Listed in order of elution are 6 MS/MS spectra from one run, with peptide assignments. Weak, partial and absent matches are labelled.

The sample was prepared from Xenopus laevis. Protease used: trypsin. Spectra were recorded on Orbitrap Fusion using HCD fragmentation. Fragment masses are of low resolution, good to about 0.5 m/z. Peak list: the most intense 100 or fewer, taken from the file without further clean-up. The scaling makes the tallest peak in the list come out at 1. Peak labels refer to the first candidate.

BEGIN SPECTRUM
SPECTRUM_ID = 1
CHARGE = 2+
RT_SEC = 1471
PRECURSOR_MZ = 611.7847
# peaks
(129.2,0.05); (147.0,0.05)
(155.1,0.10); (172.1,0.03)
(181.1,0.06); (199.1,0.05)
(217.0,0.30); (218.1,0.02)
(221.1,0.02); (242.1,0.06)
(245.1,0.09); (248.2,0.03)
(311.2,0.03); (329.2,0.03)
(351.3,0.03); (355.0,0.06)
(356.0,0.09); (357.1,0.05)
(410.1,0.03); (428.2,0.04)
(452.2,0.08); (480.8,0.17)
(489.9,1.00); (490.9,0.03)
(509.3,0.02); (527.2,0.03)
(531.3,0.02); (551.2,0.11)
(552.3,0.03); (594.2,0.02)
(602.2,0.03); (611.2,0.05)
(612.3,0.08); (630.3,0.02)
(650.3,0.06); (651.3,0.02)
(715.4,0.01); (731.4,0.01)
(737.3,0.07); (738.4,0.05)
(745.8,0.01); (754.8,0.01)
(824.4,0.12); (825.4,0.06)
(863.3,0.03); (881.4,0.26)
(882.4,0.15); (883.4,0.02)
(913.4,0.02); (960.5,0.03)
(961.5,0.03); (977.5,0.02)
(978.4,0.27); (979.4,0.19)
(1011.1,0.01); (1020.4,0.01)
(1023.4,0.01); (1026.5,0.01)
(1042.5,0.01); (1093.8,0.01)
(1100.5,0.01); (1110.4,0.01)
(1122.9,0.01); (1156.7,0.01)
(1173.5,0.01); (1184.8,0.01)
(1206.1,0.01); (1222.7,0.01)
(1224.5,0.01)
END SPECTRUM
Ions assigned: 147.0 is y1 +K; 248.2 is y2 +T; 351.3 is y3 +C; 452.2 is y4 +T; 551.2 is y5 +V; 650.3 is y6 +V; 737.3 is y7 +S; 824.4 is y8 +S; 881.4 is y9 +G; 978.4 is y10 +P; 489.9 is y10++; 245.1 is b2 +DE; 129.2 is y1-H2O; 863.3 is y9-H2O; 960.5 is y10-H2O; 961.5 is y10-NH3; 480.8 is y10-H2O++; 217.0 is a2; 552.3 is y5 isotope; 651.3 is y6 isotope; 825.4 is y8 isotope; 882.4 is y9 isotope; 979.4 is y10 isotope
Candidate peptides:
1. DEPGSSVVTCTK [99%]
Formula: C49H83N13O21S
Intensity explained: 74%
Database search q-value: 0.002
Order not shown by the fragments: D1-E2

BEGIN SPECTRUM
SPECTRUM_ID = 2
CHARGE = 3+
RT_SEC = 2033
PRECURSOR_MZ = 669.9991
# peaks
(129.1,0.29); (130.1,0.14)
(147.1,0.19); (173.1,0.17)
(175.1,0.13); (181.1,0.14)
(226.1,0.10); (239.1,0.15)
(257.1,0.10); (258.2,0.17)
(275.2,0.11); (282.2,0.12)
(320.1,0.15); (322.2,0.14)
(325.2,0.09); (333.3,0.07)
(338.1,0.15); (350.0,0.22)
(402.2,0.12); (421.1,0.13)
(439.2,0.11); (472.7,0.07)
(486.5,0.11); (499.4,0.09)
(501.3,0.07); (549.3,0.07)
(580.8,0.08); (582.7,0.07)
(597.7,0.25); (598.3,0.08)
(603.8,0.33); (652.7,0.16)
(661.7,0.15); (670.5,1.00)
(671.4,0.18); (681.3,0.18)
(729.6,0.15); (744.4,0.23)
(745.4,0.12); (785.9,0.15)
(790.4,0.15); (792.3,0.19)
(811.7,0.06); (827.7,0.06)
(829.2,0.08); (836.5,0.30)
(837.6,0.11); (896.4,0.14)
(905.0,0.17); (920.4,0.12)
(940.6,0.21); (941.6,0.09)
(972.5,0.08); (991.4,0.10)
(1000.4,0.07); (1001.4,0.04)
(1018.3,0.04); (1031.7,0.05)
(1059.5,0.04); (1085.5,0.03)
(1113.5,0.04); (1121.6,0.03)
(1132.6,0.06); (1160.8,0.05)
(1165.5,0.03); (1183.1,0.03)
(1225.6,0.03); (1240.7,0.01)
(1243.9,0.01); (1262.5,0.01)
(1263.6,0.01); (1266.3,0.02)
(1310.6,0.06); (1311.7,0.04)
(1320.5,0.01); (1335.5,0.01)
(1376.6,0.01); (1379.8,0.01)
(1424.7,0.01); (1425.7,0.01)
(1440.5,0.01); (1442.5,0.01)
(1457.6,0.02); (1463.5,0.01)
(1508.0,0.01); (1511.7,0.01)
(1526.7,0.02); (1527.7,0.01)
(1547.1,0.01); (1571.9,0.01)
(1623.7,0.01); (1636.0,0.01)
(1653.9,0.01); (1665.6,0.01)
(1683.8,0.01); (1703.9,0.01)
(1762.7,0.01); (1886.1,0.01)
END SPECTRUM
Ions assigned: 147.1 is y1 +K; 175.1 is y3++ +MA; 811.7 is y14++; 940.6 is y16++ +QE; 257.1 is b2 +QQ; 499.4 is b4 +EL; 439.2 is b7++ +C(+47.98)KV; 991.4 is b8 +N; 652.7 is b11++ +AQL; 896.4 is b15++; 1113.5 is y10-H2O; 239.1 is b2-H2O; 129.1 is y1-H2O or b2++
Candidate peptides:
1. QQELC(+47.98)KVNAQLEQVMAK [50%]
2. QQEEQENAKPQTPPASPK selected as M+1 [15%]

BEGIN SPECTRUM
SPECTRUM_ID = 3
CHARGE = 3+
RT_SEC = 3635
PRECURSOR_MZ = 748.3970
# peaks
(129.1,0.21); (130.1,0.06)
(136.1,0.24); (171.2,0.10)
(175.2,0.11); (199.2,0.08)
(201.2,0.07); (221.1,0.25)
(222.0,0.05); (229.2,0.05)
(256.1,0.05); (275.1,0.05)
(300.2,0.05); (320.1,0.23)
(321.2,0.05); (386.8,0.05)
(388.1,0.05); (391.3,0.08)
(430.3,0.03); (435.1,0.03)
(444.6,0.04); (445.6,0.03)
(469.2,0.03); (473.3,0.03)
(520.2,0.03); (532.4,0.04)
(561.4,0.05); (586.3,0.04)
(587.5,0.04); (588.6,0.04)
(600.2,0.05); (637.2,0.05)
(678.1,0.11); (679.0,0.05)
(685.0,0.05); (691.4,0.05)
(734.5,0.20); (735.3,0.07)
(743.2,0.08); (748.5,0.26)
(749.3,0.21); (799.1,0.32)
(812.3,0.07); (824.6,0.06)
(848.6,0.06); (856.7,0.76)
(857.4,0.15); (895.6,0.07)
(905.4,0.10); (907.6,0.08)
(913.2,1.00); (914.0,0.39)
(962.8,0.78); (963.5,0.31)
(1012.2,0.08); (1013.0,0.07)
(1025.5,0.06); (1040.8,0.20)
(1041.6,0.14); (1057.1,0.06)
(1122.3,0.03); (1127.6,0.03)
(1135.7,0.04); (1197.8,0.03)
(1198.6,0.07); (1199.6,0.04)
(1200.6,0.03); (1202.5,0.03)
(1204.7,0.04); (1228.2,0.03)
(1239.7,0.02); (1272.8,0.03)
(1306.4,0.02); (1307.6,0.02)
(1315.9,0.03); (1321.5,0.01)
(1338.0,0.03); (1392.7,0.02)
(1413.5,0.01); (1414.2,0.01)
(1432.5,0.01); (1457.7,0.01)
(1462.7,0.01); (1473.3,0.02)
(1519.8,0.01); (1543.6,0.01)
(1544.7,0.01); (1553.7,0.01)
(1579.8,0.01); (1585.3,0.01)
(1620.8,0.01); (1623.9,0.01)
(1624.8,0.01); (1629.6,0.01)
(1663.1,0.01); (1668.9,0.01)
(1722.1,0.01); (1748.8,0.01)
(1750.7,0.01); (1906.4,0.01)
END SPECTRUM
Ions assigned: 175.2 is y1 +R; 473.3 is y4 +QAV; 586.3 is y5 +L; 1198.6 is y11; 678.1 is y12++ +R; 734.5 is y13++ +I; 799.1 is y14++ +E; 856.7 is y15++ +D; 913.2 is y16++ +L; 962.8 is y17++ +V; 1012.2 is y18++ +V; 1040.8 is y19++ +G; 221.1 is b2 +YG; 320.1 is b3 +V; 532.4 is b5 +VL; 1272.8 is b11; 1457.7 is b13 +AN; 256.1 is y2-H2O; 136.1 is immonium Y; 1199.6 is y11 isotope
Candidate peptides:
1. YGVVLDEIRP(+15.99)NANAELQAVR [70%]

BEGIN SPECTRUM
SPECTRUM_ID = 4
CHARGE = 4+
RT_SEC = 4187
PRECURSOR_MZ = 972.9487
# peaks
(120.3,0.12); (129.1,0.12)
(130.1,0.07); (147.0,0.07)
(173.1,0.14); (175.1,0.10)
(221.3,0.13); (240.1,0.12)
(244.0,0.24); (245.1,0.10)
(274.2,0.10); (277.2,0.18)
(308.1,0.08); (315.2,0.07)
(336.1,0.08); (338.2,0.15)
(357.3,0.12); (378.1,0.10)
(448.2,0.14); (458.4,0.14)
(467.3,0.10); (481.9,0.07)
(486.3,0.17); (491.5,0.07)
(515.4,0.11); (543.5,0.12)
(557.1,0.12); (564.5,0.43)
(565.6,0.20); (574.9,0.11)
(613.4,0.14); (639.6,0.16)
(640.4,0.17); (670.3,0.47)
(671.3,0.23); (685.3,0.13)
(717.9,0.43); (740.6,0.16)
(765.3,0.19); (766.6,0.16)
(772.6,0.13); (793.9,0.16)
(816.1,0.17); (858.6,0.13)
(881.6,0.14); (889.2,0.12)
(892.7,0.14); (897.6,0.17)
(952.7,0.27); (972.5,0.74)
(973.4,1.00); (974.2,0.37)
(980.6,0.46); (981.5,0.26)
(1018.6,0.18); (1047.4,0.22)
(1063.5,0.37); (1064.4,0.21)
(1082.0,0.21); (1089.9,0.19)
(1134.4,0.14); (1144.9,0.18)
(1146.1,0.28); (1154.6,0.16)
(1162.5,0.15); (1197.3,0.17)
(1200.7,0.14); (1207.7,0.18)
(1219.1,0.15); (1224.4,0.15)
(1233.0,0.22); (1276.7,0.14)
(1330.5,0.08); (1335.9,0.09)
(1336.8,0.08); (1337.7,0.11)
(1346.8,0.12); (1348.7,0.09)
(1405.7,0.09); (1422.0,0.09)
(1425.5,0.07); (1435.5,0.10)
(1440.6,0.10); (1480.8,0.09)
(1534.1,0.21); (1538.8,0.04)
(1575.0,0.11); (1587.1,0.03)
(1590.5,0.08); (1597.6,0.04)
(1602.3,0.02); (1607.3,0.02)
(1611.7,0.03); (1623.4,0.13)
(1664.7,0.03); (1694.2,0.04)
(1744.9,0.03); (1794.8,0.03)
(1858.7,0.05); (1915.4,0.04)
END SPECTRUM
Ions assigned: 175.1 is y1 +R; 486.3 is y4 +HSS; 1063.5 is y9; 1162.5 is y10 +V; 1346.8 is y12 +AL; 897.6 is y16++; 1089.9 is y19++ +QQQ; 1197.3 is y21++ +SQ; 1233.0 is y22++ +A; 1694.2 is y30++; 129.1 is b2++ +QQ; 1047.4 is b10; 574.9 is b11++ +T; 240.1 is b2-NH3; 120.3 is immonium F; 1064.4 is y9 isotope
Candidate peptides:
1. QQSGTETDTVTFEASQQQQNFGEALVFTNSQHSSR selected as M+1 [75%]

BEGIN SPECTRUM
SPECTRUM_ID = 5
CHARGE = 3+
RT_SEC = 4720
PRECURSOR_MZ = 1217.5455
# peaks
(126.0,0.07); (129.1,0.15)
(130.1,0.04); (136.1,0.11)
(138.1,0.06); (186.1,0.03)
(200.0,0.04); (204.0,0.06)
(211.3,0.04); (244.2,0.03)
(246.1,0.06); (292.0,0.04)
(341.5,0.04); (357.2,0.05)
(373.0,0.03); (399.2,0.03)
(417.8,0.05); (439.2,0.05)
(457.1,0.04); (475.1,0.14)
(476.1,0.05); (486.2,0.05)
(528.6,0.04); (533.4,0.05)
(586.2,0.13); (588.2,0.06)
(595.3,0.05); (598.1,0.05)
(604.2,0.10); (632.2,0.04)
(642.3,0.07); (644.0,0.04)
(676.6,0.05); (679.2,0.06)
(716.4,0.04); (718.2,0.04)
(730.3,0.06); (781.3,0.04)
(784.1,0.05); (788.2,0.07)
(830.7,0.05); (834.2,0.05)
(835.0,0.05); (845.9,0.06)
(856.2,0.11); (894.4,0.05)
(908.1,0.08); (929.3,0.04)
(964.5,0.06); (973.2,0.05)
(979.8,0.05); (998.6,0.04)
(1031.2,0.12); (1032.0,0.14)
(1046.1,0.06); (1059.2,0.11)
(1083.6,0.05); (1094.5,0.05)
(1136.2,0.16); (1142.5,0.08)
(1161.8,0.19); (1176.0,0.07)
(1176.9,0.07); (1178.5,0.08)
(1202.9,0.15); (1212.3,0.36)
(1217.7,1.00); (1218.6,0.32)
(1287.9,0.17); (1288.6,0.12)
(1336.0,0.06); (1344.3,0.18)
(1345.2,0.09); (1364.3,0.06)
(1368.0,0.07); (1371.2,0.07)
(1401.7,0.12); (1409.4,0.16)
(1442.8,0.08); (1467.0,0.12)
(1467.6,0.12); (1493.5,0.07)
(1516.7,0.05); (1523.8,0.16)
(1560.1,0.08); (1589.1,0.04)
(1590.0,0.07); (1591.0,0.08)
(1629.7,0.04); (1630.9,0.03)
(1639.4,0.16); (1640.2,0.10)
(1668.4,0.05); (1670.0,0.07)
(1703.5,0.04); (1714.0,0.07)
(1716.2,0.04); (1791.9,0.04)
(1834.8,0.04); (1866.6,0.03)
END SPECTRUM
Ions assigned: 439.2 is y3 +YEK; 586.2 is y4 +F; 979.8 is y15++; 1287.9 is y21++; 1344.3 is y22++ +L; 1523.8 is y25++ +DDE; 246.1 is b2 +MN; 475.1 is b4 +KT; 604.2 is b5 +E; 834.2 is b7 +DD; 417.8 is b7++; 129.1 is y1-H2O; 457.1 is b4-H2O; 1401.7 is b24-H2O++; 1059.2 is y26+++ or b9-NH3; 136.1 is immonium Y; 476.1 is b4 isotope
Candidate peptides:
1. MNKTEDDELGTEELSEEELRQITEEDFYEK selected as M+1 [45%]
2. MNKTEDDELGTEELSEEELRQ(+0.98)ITEEDFYEK [10%]

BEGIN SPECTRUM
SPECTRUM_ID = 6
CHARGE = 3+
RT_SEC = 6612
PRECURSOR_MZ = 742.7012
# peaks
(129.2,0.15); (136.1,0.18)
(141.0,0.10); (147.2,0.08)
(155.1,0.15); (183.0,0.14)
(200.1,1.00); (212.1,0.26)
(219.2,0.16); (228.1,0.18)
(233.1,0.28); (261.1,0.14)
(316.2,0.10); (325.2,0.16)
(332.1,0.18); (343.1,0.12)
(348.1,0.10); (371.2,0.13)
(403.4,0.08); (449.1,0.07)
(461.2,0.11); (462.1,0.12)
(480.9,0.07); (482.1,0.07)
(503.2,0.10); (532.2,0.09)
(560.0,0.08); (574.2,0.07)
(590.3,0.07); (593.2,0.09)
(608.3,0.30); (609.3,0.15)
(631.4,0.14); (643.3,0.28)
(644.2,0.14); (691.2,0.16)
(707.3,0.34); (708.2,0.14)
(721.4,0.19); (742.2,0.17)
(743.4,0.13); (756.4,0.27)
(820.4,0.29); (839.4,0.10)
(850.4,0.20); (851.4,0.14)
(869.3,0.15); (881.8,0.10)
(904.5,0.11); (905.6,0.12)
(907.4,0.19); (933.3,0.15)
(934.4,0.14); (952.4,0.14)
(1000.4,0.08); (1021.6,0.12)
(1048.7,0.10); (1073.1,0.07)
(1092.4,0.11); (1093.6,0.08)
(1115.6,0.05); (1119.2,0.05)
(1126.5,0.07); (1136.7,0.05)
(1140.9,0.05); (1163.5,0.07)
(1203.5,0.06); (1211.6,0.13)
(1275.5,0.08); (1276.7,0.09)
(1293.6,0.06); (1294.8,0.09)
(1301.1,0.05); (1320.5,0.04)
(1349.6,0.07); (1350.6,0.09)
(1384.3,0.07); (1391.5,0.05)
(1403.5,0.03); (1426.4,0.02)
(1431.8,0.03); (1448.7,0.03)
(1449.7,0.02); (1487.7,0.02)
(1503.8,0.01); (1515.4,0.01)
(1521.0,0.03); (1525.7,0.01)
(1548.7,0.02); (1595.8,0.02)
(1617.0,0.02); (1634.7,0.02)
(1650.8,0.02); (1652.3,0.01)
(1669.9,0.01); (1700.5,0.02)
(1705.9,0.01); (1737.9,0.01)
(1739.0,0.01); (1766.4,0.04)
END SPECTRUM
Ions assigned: 147.2 is y1 +K; 332.1 is y3 +NA; 461.2 is y4 +E; 608.3 is y5 +F; 721.4 is y6 +I; 850.4 is y7 +E; 1092.4 is y9 +LQ(+0.98); 1350.6 is y11 +EE; 1000.4 is y17++; 228.1 is b2 +NI; 325.2 is b3 +P; 503.2 is b9++; 129.2 is y1-H2O; 590.3 is y5-H2O; 1203.5 is y10-H2O; 1487.7 is b13-H2O; 200.1 is a2 or y2-H2O; 136.1 is immonium Y; 609.3 is y5 isotope; 851.4 is y7 isotope; 1093.6 is y9 isotope
Candidate peptides:
1. NIPYSTTVEELQ(+0.98)EIFENAK [70%]
2. NIPYSTTVEELQEIFENAK selected as M+1 [25%]